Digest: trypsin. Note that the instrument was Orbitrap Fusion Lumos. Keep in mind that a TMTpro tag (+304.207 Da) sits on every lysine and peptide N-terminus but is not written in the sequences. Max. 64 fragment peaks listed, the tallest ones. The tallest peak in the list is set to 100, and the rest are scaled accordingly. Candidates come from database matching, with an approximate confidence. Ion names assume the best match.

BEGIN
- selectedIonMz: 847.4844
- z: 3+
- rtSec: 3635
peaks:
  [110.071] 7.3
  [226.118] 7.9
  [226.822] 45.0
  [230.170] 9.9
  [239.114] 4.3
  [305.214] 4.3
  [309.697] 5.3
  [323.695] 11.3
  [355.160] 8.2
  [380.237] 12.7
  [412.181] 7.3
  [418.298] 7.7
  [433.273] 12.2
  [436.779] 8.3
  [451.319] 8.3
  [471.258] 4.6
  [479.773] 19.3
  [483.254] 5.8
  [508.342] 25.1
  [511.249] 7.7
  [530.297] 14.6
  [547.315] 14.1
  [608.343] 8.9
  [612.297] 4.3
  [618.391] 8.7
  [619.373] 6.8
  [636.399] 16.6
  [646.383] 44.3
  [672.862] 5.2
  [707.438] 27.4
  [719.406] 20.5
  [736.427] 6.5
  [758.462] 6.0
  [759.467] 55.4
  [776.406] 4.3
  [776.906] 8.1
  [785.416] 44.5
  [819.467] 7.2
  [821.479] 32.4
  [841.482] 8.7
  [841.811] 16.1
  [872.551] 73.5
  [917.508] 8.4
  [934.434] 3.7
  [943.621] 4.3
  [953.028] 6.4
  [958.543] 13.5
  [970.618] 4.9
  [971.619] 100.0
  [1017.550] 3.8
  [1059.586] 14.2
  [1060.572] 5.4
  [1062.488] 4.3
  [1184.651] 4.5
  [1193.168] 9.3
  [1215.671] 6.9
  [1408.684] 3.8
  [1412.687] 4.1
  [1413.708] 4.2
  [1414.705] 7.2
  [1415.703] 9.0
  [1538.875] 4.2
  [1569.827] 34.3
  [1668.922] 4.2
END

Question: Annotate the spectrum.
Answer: 451.319: y1 +K | 508.342: y2 +G | 636.399: y3 +Q | 707.438: y4 +A | 821.479: y5 +N | 958.543: y6 +H | 479.773: y6^2+ | 1059.586: y7 +T | 530.297: y7^2+ | 1215.671: y9 +GV | 608.343: y9^2+ | 672.862: y10^2+ +E | 1569.827: y12 +PQ | 785.416: y12^2+ | 433.273: b1 +Q | 547.315: b2 +N | 646.383: b3 +V | 759.467: b4 +L | 872.551: b5 +L | 971.619: b6 +V | 917.508: b14^2+ | 953.028: b15^2+ +A | 619.373: y3-NH3 | 471.258: y6-NH3^2+ | 776.406: y12-H2O^2+ | 776.906: y12-NH3^2+ | 618.391: a3 | 943.621: a6 | 841.482: precursor-H2O^3+ | 841.811: precursor-NH3^3+ | 226.118: internal PQ | 239.114: internal TH | 355.160: internal PQE | 412.181: internal PQEG | 511.249: internal PQEGV | 612.297: internal PQEGVT | 110.071: imm. H | 305.214: cleaved tag

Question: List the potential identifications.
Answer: QNVLLVPQEGVTHNAQGK
Certainty: near certain, 99%

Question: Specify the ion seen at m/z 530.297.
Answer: m/z 530.297 is y7^2+: the last 7 residues (THNAQGK), charge 2+.

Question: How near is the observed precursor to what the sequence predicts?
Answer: Expected m/z 847.4862; deviation -2.1 ppm.

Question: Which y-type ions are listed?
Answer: y1, y2, y3, y4, y5, y6, y7, y9, y10 and y12.